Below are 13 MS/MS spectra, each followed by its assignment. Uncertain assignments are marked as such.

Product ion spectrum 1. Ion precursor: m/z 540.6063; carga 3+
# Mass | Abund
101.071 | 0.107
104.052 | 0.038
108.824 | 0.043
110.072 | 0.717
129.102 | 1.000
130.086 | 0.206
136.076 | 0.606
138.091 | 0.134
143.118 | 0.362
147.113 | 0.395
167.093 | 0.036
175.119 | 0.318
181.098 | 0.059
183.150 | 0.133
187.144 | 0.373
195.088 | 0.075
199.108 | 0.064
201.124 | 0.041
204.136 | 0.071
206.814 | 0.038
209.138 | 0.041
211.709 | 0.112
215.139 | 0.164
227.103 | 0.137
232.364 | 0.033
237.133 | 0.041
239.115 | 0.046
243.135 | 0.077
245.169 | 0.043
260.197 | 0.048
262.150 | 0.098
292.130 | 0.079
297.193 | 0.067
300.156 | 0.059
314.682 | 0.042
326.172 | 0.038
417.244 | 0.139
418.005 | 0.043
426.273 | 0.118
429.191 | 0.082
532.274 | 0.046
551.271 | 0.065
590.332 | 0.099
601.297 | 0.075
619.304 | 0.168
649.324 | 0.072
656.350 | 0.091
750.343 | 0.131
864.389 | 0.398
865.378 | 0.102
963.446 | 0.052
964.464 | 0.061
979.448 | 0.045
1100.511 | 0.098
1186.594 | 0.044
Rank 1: KVYQHVNMSDLER selected as M+1 [99%]
Monoisotopic mass: 1617.7933 Da | Explained intensity: 40% | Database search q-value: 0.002 | Taxon: Bacillus subtilis | Neutral mass: 1618.797 Da (M+1 peak)
Interpreted peaks: [(175.12, "y1"), (417.24, "y3"), (532.27, "y4"), (619.30, "y5"), (750.34, "y6"), (864.39, "y7"), (963.45, "y8"), (1100.51, "y9"), (656.35, "b5"), (601.30, "y5-H2O"), (649.32, "b11-H2O(2+)"), (429.19, "internal-YQH"), (101.07, "Q immonium"), (104.05, "M immonium"), (110.07, "H immonium"), (136.08, "Y immonium")]

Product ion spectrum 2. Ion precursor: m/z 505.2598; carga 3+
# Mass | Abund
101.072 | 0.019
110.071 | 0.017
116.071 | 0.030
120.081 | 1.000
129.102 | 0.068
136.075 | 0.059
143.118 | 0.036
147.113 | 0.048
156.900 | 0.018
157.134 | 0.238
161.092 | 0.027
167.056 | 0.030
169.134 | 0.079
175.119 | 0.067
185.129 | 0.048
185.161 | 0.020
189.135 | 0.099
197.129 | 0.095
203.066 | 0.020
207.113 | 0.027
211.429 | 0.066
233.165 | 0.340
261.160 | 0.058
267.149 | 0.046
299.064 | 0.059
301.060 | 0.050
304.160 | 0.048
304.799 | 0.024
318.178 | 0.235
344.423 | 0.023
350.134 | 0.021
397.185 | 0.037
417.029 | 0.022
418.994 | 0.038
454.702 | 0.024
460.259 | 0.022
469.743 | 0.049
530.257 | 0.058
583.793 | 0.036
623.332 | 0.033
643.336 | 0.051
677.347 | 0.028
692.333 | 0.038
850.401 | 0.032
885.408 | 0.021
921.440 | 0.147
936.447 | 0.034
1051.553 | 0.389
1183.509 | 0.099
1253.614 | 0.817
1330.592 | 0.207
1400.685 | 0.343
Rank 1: LFSDIATRYEE[+14.0157]R [40%]; else LFSDIATRYE[+14.0157]ER [25%]; else LFSDIATR[+14.0157]YEER [20%]
Localization is not certain.
Taxon: Bacillus subtilis | Neutral mass: 1512.758 Da
Interpreted peaks (best match): [(175.12, "y1"), (318.18, "y2"), (469.74, "y7(2+)"), (1051.55, "y8"), (583.79, "y9(2+)"), (1253.61, "y10"), (1400.69, "y11"), (261.16, "b2"), (850.40, "y6-NH3"), (921.44, "y7-NH3"), (692.33, "y11-NH3(2+)"), (233.17, "a2"), (157.13, "internal-IA-CO"), (185.13, "internal-IA"), (203.07, "internal-SD"), (350.13, "internal-FSD"), (120.08, "F immonium"), (136.08, "Y immonium")]

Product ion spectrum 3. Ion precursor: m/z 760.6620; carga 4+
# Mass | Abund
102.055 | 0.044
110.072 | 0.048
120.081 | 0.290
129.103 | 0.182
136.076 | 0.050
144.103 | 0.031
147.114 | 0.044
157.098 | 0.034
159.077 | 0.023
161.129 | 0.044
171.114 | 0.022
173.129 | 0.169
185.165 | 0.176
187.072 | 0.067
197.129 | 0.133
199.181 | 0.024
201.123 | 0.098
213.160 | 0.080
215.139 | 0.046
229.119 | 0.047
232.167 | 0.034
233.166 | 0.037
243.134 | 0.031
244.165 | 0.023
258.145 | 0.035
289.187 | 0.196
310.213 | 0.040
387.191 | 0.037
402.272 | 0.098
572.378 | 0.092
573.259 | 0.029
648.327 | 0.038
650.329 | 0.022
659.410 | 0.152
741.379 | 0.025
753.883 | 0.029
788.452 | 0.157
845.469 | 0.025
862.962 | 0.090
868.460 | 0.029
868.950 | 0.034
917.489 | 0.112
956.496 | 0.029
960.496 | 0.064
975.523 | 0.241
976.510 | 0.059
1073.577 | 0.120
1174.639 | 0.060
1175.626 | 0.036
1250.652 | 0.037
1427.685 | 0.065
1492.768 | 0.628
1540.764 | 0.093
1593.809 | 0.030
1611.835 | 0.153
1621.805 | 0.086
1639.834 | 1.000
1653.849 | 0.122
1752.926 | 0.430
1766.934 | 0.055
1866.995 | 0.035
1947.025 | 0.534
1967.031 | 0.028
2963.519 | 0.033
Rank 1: none found
Neutral mass: 3038.619 Da

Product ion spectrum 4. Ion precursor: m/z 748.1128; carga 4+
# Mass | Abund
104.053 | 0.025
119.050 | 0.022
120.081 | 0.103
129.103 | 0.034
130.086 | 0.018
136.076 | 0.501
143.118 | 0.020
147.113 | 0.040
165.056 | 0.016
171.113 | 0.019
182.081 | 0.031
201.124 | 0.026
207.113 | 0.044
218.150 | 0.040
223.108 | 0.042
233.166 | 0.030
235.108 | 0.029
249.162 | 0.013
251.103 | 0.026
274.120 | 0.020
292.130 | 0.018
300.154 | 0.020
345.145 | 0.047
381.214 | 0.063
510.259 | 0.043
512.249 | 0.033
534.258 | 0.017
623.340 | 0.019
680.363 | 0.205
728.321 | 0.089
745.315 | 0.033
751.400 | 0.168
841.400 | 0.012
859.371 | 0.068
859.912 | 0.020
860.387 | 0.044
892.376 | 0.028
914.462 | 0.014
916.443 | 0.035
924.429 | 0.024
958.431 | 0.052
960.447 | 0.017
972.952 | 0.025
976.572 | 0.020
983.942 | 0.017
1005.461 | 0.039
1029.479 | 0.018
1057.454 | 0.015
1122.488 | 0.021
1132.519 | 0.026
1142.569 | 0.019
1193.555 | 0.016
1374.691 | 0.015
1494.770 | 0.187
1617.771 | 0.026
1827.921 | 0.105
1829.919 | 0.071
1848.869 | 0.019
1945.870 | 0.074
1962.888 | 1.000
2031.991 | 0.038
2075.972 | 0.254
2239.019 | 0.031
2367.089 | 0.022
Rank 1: RPE[+14.0157]DTDMVIFRENTEDIYAGIEYAK [35%]; else R[+14.0157]PEDTDMVIFRENTEDIYAGIEYAK [30%]; else RPED[+14.0157]TDMVIFRENTEDIYAGIEYAK [25%]
Localization is not certain.
Taxon: Bacillus subtilis | Neutral mass: 2988.422 Da
Interpreted peaks (best match): [(147.11, "y1"), (218.15, "y2"), (381.21, "y3"), (510.26, "y4"), (623.34, "y5"), (680.36, "y6"), (751.40, "y7"), (914.46, "y8"), (1142.57, "y10"), (2031.99, "y17"), (512.25, "b4"), (728.32, "b6"), (859.37, "b7"), (958.43, "b8"), (1374.69, "b11"), (1617.77, "b13"), (859.91, "b14(2+)"), (924.43, "b15(2+)"), (1962.89, "b16"), (2075.97, "b17"), (2239.02, "b18"), (2367.09, "b20"), (129.10, "y1-H2O"), (130.09, "y1-NH3"), (201.12, "y2-NH3"), (1945.87, "b16-NH3"), (972.95, "b16-H2O(2+)"), (1029.48, "b17-H2O(2+)"), (143.12, "internal-GI-CO"), (171.11, "internal-GI"), (207.11, "internal-YA-CO"), (235.11, "internal-YA"), (292.13, "internal-YAG"), (300.15, "internal-GIE"), (104.05, "M immonium"), (120.08, "F immonium"), (136.08, "Y immonium")]

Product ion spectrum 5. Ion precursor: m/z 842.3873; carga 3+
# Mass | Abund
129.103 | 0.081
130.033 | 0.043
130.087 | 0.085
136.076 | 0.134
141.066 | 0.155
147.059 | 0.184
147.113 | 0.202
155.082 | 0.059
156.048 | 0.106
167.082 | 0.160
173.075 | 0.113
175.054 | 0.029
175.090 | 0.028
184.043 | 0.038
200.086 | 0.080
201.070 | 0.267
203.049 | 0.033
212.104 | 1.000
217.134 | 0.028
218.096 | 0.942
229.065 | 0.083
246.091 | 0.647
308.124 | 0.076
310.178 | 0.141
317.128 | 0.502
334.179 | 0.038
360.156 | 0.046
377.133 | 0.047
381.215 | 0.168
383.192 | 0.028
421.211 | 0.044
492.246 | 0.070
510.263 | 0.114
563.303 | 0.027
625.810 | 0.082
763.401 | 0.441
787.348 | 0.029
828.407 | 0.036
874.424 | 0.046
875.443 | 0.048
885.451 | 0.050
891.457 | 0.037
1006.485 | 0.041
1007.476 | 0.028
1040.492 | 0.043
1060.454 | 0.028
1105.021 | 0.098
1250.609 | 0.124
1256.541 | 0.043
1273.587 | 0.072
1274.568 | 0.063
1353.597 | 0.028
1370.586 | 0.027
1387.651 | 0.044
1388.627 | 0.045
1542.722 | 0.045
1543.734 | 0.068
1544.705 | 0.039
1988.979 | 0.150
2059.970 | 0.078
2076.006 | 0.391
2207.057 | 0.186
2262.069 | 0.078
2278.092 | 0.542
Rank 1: no reliable match
Neutral mass: 2524.140 Da

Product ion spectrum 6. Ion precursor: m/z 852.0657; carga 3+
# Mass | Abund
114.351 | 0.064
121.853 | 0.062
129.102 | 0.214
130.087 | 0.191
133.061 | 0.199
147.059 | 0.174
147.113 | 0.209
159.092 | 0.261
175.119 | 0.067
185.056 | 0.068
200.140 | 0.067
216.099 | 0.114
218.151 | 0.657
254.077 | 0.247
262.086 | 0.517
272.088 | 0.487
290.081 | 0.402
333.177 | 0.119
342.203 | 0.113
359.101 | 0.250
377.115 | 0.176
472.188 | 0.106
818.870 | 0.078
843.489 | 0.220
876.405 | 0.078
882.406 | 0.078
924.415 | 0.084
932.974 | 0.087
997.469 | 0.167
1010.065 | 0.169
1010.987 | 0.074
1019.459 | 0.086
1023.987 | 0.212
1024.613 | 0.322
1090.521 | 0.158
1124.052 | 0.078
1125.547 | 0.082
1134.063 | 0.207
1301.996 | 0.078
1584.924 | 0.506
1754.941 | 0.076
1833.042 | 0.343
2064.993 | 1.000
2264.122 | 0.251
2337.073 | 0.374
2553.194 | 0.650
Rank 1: DC[+71.0371]SIAEINPLVVTGDGNVMALDAK and a calcium ion in place of two protons (+37.947 Da), position not fixed by the fragments [40%]
Neutral mass: 2553.175 Da
Interpreted peaks: [(147.11, "y1"), (218.15, "y2"), (333.18, "y3"), (876.41, "y17(2+)"), (932.97, "y18(2+)"), (997.47, "y19(2+)"), (2064.99, "y20"), (290.08, "b2"), (377.12, "b3"), (2337.07, "b22"), (129.10, "y1-H2O"), (130.09, "y1-NH3"), (200.14, "y2-H2O"), (1023.99, "y20-H2O(2+)"), (1124.05, "y22-H2O(2+)"), (359.10, "b3-H2O"), (472.19, "b4-H2O"), (262.09, "a2")]

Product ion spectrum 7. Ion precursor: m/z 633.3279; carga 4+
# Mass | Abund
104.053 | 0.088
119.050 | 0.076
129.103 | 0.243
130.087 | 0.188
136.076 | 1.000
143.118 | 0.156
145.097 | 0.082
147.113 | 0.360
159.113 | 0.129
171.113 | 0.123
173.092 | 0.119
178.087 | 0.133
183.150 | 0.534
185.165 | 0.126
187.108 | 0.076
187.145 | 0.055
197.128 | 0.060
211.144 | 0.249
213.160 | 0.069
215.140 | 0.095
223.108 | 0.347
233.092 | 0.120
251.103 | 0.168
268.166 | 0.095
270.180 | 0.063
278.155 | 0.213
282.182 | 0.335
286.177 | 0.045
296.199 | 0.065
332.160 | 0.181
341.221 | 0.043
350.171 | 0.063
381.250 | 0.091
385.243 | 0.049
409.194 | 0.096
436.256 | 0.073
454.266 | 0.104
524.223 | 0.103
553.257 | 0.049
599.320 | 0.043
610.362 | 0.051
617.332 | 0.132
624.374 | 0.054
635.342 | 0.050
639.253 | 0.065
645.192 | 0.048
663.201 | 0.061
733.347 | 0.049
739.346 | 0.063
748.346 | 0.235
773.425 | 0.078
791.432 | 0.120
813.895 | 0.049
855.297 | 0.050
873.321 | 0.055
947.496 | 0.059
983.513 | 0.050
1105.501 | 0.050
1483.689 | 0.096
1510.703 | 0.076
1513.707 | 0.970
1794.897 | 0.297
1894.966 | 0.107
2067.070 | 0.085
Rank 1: YSVLTAVGLLPIAVSGVNIDDMMK with an aluminium ion in place of three protons (+23.958 Da) (unlocalised) [40%]
Neutral mass: 2529.282 Da
Interpreted peaks: [(147.11, "y1"), (278.16, "y2"), (409.19, "y3"), (524.22, "y4"), (663.20, "y5"), (1513.71, "y14"), (813.90, "y15(2+)"), (251.10, "b2"), (350.17, "b3"), (635.34, "b6"), (791.43, "b8"), (129.10, "y1-H2O"), (130.09, "y1-NH3"), (645.19, "y5-H2O"), (748.35, "y14-H2O(2+)"), (233.09, "b2-H2O"), (332.16, "b3-H2O"), (617.33, "b6-H2O"), (773.43, "b8-H2O"), (223.11, "a2"), (143.12, "internal-AV-CO"), (145.10, "internal-TA-CO"), (159.11, "internal-SV-CO"), (171.11, "internal-AV"), (173.09, "internal-TA"), (183.15, "internal-LP-CO"), (185.17, "internal-VL-CO"), (187.11, "internal-SV"), (187.15, "internal-LT-CO"), (197.13, "internal-LT-H2O"), (211.14, "internal-LP"), (213.16, "internal-VL"), (215.14, "internal-LT"), (268.17, "internal-LTA-H2O"), (270.18, "internal-VGL"), (282.18, "internal-PIA"), (286.18, "internal-LTA"), (341.22, "internal-AVGL"), (381.25, "internal-GLLP"), (385.24, "internal-VLTA"), (104.05, "M immonium"), (136.08, "Y immonium")]

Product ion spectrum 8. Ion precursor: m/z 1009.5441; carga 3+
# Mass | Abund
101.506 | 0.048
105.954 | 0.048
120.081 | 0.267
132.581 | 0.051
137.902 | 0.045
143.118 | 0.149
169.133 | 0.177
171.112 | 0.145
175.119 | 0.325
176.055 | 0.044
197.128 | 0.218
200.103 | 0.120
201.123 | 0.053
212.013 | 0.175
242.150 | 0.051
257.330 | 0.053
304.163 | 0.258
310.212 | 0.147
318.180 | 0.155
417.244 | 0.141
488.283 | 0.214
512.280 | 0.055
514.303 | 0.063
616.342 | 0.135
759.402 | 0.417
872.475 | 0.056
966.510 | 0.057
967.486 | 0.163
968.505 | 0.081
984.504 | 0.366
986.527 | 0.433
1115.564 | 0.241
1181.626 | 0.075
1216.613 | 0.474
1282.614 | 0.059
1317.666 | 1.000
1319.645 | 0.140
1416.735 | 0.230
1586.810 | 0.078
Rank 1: GIAQAANTTGVPVIFGIVTTENIE[+14.0157]QAIER [90%]
Monoisotopic mass: 3025.6084 Da | Explained intensity: 89% | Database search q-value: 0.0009 | Taxon: Bacillus subtilis | Neutral mass: 3025.610 Da
Interpreted peaks: [(175.12, "y1"), (304.16, "y2"), (417.24, "y3"), (488.28, "y4"), (616.34, "y5"), (759.40, "y6"), (872.48, "y7"), (986.53, "y8"), (1115.56, "y9"), (1216.61, "y10"), (1317.67, "y11"), (1416.74, "y12"), (1586.81, "y14"), (171.11, "b2"), (242.15, "b3"), (512.28, "b6"), (984.50, "b11"), (968.51, "y8-H2O"), (966.51, "b11-H2O"), (967.49, "b11-NH3"), (143.12, "a2"), (169.13, "internal-VP-CO"), (197.13, "internal-VP"), (200.10, "internal-AQ"), (201.12, "internal-VT"), (310.21, "internal-PVI"), (318.18, "internal-IFG"), (514.30, "internal-PVIFG"), (120.08, "F immonium")]

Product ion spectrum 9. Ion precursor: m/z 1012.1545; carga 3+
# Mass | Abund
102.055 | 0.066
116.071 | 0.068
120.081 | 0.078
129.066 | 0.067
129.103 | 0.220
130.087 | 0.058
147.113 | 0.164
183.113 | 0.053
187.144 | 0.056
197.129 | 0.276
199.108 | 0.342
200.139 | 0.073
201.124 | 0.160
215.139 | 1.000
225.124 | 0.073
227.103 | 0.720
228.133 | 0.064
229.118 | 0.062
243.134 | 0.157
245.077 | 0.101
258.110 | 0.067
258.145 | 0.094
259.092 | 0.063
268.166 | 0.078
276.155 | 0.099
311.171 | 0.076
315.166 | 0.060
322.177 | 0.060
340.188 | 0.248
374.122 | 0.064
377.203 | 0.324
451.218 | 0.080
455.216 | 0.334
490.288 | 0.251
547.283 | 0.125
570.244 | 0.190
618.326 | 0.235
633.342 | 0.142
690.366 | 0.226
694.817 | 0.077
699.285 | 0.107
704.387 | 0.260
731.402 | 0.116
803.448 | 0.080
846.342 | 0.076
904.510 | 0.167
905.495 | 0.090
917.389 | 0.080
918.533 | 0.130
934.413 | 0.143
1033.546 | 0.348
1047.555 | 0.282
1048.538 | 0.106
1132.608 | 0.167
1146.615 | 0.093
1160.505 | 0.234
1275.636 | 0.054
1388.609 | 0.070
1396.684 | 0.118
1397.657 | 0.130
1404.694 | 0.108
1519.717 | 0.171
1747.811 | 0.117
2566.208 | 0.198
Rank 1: ELPELDDEFAKDIDE[+14.0157]EVETLAELTEK [30%]; else ELPELDDEFAKDIDEE[+14.0157]VETLAELTEK [30%]; else ELPELDDEFAKDIDEEVE[+14.0157]TLAELTEK [10%]; else ELPELDDEFAKDID[+14.0157]EEVETLAELTEK [5%]
Localization is not certain.
Neutral mass: 3033.442 Da
Interpreted peaks (best match): [(147.11, "y1"), (276.16, "y2"), (377.20, "y3"), (490.29, "y4"), (690.37, "y6"), (803.45, "y7"), (904.51, "y8"), (1033.55, "y9"), (1132.61, "y10"), (1404.69, "y12"), (1519.72, "y13"), (2566.21, "y22"), (1396.68, "y24(2+)"), (243.13, "b2"), (340.19, "b3"), (129.10, "y1-H2O"), (130.09, "y1-NH3"), (258.15, "y2-H2O"), (225.12, "b2-H2O"), (322.18, "b3-H2O"), (451.22, "b4-H2O"), (102.06, "a1"), (215.14, "a2"), (199.11, "internal-PE-CO"), (200.14, "internal-AK"), (201.12, "internal-LD-CO"), (227.10, "internal-PE"), (229.12, "internal-LD"), (245.08, "internal-DE"), (259.09, "internal-DE[+14.0157]"), (315.17, "internal-AKD"), (455.22, "internal-PELD"), (570.24, "internal-PELDD"), (699.29, "internal-PELDDE"), (120.08, "F immonium")]

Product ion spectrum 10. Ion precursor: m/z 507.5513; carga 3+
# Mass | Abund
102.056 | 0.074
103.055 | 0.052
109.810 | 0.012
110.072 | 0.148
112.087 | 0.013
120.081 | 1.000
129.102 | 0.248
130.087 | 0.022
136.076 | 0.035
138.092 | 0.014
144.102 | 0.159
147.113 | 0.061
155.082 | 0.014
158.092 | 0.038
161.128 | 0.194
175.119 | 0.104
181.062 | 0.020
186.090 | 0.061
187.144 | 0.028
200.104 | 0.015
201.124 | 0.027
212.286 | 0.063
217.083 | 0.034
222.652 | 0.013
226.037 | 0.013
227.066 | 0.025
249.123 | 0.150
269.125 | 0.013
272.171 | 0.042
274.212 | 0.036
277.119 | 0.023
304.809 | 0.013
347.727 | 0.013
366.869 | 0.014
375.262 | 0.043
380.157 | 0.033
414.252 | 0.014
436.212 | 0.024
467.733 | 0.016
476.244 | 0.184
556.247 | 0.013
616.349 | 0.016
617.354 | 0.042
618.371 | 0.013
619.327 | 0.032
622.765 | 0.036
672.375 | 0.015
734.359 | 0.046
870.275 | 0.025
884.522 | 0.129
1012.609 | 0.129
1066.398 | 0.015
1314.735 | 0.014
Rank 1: unidentified
Neutral mass: 1519.632 Da

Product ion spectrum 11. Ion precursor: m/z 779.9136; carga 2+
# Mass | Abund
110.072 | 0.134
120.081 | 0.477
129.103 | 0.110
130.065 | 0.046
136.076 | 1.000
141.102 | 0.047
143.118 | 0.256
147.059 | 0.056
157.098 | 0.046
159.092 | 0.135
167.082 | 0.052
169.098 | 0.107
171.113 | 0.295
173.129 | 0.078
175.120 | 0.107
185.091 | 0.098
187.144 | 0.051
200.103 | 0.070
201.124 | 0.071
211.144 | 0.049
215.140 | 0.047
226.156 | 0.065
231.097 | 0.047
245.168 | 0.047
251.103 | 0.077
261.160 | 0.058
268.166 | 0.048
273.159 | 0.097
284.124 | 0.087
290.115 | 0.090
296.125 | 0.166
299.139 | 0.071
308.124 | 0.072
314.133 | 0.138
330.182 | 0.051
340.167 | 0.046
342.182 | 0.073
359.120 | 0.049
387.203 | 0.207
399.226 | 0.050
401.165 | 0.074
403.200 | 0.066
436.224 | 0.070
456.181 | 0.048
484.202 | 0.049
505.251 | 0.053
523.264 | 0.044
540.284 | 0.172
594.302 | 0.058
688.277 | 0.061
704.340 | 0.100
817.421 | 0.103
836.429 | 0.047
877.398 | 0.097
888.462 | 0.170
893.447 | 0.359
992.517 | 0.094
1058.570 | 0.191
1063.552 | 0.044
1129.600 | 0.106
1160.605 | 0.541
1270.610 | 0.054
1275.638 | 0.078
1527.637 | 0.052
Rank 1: AVIDPAVGLQ[+0.9840]GYQAR [95%]
Monoisotopic mass: 1557.8151 Da | Explained intensity: 40% | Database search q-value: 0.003 | Taxon: Bacillus subtilis | Neutral mass: 1557.813 Da
Interpreted peaks: [(175.12, "y1"), (594.30, "y5"), (836.43, "y7"), (893.45, "y8"), (992.52, "y9"), (1063.55, "y10"), (1160.61, "y11"), (1275.64, "y12"), (171.11, "b2"), (399.23, "b4"), (143.12, "a2"), (268.17, "internal-PAV"), (284.12, "internal-DPA"), (136.08, "Y immonium")]

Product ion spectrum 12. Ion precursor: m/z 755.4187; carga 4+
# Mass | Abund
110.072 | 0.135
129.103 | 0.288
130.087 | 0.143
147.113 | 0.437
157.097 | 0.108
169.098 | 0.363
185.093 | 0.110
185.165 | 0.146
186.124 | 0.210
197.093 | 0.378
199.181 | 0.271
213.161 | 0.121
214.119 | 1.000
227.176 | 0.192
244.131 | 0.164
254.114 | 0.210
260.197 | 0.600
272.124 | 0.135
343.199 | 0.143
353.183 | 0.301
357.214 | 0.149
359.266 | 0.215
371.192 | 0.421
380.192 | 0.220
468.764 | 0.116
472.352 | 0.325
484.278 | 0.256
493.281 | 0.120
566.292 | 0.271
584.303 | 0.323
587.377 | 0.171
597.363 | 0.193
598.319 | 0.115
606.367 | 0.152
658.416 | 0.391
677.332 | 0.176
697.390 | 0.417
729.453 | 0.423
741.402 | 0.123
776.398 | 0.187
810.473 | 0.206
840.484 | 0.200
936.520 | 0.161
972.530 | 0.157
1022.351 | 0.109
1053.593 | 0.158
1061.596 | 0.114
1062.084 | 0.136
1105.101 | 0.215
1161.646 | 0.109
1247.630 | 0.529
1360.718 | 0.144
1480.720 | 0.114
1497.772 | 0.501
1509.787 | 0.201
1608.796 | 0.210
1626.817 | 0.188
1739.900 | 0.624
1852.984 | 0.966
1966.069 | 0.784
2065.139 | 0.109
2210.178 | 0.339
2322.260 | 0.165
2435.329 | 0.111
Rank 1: VNPSSVILSGVLLLEHLGW[+31.9898]NEAADLVIK [90%]
Monoisotopic mass: 3017.6437 Da | Explained intensity: 83% | Taxon: Bacillus subtilis | Neutral mass: 3017.646 Da
Interpreted peaks: [(147.11, "y1"), (260.20, "y2"), (359.27, "y3"), (472.35, "y4"), (587.38, "y5"), (658.42, "y6"), (729.45, "y7"), (972.53, "y9"), (1247.63, "y11"), (1360.72, "y12"), (1497.77, "y13"), (1626.82, "y14"), (1739.90, "y15"), (1852.98, "y16"), (1966.07, "y17"), (2065.14, "y18"), (1105.10, "y20(2+)"), (2322.26, "y21"), (1161.65, "y21(2+)"), (214.12, "b2"), (584.30, "b6"), (697.39, "b7"), (810.47, "b8"), (1053.59, "b11"), (129.10, "y1-H2O"), (130.09, "y1-NH3"), (840.48, "y8-H2O"), (1608.80, "y14-H2O"), (197.09, "b2-NH3"), (380.19, "b4-H2O"), (566.29, "b6-H2O"), (936.52, "b10-H2O"), (186.12, "a2"), (157.10, "internal-GV"), (185.09, "internal-PS"), (185.17, "internal-VI-CO"), (199.18, "internal-IL-CO"), (213.16, "internal-VI"), (227.18, "internal-IL"), (244.13, "internal-SGV"), (254.11, "internal-PSS-H2O"), (272.12, "internal-PSS"), (357.21, "internal-LSGV"), (371.19, "internal-PSSV"), (484.28, "internal-PSSVI"), (493.28, "internal-LLEH"), (597.36, "internal-PSSVIL"), (110.07, "H immonium")]

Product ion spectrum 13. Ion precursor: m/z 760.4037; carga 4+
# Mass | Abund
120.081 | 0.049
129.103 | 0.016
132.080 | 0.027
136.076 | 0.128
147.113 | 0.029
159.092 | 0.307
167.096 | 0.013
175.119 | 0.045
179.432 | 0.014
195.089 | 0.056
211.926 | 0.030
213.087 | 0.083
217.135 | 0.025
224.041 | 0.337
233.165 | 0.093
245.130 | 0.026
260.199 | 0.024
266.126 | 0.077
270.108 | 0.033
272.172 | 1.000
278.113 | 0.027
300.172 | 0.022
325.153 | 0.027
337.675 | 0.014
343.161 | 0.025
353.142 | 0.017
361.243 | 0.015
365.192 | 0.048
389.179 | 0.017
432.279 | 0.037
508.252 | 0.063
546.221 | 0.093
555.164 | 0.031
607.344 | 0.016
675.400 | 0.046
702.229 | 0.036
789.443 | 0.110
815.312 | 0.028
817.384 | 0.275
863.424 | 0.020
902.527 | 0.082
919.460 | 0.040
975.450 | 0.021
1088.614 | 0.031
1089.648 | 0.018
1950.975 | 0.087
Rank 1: GHAVE[+14.0157]PSASLVPHEDPSLLWINSGVATLK [40%]
Neutral mass: 3037.586 Da
Interpreted peaks: [(147.11, "y1"), (260.20, "y2"), (361.24, "y3"), (432.28, "y4"), (675.40, "y7"), (789.44, "y8"), (902.53, "y9"), (1088.61, "y10"), (195.09, "b2"), (266.13, "b3"), (365.19, "b4"), (508.25, "b5"), (919.46, "b18(2+)"), (1950.98, "b19"), (129.10, "y1-H2O"), (343.16, "internal-PSAS"), (159.09, "W immonium")]

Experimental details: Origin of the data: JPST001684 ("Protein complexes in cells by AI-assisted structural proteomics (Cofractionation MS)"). The sample originates from Bacillus subtilis subsp. subtilis str. 168. The digestion used trypsin. Instrument | Q Exactive.